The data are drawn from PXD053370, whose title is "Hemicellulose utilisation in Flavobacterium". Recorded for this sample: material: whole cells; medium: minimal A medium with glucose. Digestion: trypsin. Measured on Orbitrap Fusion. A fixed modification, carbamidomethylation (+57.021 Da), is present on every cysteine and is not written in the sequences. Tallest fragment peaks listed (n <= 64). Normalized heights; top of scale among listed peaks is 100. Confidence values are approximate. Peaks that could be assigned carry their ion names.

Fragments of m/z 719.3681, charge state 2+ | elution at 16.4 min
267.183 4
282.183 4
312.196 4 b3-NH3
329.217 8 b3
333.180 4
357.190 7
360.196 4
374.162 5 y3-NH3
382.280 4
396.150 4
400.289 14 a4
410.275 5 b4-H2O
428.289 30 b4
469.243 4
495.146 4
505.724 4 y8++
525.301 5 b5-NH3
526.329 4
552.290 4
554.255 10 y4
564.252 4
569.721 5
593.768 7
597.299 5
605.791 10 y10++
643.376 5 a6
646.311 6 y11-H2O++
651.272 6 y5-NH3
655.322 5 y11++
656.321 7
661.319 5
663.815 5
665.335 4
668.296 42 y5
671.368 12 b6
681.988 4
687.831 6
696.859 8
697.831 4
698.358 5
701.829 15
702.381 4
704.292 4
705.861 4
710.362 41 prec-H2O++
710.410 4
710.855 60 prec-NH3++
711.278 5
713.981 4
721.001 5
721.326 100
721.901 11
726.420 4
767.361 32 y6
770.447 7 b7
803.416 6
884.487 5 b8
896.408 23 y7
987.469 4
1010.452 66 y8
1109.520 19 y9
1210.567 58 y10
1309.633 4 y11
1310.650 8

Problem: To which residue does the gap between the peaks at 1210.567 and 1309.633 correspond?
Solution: That is a gap of 99.066, so it matches valine (V) (residue mass 99.068).

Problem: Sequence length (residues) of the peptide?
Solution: 12 residues in total.

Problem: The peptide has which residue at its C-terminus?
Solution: R, arginine.

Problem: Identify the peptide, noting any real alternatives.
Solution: KVTVNEVNYTDR - 99%

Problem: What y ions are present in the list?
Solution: y4, y5, y6, y7, y8, y9, y10 and y11.

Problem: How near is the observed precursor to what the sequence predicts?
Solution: From the calculated m/z, 719.3703, an error of -3.0 ppm follows.

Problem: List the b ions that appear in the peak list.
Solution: b3, b4, b6, b7 and b8.

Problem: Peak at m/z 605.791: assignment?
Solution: m/z 605.791 corresponds to y10++, i.e. the last 10 residues (TVNEVNYTDR), charge 2+.